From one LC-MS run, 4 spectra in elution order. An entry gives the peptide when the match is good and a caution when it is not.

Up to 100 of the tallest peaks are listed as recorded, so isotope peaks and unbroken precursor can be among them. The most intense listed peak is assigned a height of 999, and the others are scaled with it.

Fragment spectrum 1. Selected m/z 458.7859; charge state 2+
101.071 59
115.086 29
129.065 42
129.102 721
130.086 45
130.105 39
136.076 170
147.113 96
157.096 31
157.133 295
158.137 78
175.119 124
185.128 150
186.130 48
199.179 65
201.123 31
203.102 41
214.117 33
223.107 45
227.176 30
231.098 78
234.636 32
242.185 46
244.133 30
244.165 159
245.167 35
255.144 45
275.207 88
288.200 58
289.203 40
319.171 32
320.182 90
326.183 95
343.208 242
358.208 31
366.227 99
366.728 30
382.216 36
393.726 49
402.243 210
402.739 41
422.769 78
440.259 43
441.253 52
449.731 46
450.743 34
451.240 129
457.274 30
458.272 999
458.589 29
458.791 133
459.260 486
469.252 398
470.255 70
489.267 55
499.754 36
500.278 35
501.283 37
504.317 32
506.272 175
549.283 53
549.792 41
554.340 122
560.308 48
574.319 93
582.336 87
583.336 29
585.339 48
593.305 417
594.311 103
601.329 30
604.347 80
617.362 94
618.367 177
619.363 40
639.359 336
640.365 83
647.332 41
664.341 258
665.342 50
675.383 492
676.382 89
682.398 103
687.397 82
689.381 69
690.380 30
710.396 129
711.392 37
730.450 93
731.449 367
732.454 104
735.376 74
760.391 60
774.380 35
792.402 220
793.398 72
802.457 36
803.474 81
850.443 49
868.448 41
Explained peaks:
ion	m/z
y1-H2O	129.102
y1-NH3	130.086
y1-H2O 13C	130.105
y1	147.113
b2	242.185
y2	244.165
y2 13C	245.167
y3	358.208
y7-NH3 2+	393.726
y7 2+	402.243
y5	604.347
y6	675.383
y6 13C	676.382
y7	803.474
Sequence: IKAFVNPK
Assignment confidence: 0.70
Lower-ranked matches: other (0.30)

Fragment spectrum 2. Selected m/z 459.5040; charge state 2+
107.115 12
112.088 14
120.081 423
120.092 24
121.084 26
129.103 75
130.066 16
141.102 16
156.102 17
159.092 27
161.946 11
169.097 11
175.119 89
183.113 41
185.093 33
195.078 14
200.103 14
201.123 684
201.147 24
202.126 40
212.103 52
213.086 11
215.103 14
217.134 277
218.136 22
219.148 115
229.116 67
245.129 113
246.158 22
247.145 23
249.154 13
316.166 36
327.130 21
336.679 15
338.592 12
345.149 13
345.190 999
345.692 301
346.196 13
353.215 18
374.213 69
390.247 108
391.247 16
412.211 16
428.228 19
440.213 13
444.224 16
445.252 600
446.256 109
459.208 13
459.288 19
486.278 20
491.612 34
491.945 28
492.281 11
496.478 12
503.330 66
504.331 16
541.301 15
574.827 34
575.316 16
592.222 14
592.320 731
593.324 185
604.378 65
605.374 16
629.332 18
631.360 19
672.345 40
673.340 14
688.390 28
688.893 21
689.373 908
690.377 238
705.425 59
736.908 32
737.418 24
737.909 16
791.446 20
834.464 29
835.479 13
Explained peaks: none made
Sequence: no peptide assigned

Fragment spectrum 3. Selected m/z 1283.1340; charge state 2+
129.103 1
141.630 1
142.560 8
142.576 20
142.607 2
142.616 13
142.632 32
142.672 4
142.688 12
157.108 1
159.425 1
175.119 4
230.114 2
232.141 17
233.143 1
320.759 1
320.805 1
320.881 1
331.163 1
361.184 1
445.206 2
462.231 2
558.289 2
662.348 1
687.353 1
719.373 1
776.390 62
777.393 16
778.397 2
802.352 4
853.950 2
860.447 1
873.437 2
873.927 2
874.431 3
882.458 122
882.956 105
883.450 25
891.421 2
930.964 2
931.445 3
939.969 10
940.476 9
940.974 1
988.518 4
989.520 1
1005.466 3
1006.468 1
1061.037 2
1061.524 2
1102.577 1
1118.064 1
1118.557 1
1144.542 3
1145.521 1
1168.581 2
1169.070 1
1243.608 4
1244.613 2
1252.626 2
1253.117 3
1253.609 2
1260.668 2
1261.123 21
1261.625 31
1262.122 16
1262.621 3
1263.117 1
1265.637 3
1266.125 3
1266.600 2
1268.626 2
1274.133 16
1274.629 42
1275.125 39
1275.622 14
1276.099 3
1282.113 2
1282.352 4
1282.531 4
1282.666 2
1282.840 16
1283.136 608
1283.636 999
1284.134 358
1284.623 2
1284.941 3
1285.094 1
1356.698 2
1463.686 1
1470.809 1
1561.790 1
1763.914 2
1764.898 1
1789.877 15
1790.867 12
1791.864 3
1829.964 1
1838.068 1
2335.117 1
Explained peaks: none made
Sequence: no peptide assigned

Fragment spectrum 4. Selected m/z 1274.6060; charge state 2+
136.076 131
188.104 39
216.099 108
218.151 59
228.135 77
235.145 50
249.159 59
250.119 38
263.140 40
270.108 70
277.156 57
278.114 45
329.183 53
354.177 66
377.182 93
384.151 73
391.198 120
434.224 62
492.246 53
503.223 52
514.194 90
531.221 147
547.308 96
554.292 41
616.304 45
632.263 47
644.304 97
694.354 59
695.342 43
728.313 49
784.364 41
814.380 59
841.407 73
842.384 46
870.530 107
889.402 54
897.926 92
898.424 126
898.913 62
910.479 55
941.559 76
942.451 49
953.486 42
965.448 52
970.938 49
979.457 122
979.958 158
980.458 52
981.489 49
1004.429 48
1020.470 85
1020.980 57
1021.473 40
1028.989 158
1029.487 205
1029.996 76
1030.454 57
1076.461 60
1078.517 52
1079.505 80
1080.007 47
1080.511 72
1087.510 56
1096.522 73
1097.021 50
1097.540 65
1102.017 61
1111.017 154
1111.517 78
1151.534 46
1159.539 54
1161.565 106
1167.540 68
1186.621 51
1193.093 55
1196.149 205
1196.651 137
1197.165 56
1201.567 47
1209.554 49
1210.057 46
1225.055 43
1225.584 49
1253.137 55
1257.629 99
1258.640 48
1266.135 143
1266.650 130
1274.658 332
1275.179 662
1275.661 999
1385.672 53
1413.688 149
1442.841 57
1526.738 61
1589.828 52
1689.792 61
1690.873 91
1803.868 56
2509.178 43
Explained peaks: none made
Sequence: no reliable match

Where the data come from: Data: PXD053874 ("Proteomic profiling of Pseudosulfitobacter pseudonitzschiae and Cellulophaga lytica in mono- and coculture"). Species in the dataset: Cellulophaga lytica and Pseudosulfitobacter pseudonitzschiae. The study examines how coculture on agar affects the proteomes of the marine bacteria Pseudosulfitobacter pseudonitzschiae SW and Cellulophaga lytica PlyA2, which interact through microbial hitchhiking. Monocultures of each strain and cocultures were grown on rich marine agar, with four biological replicate plates per condition, and analysed by label-free shotgun proteomics. Recorded for this sample: material: cells from agar colonies; medium: RMAR agar (1.2% agar). The enzyme used for digestion was trypsin. Recorded with HCD fragmentation (instrument: Orbitrap Exploris 480).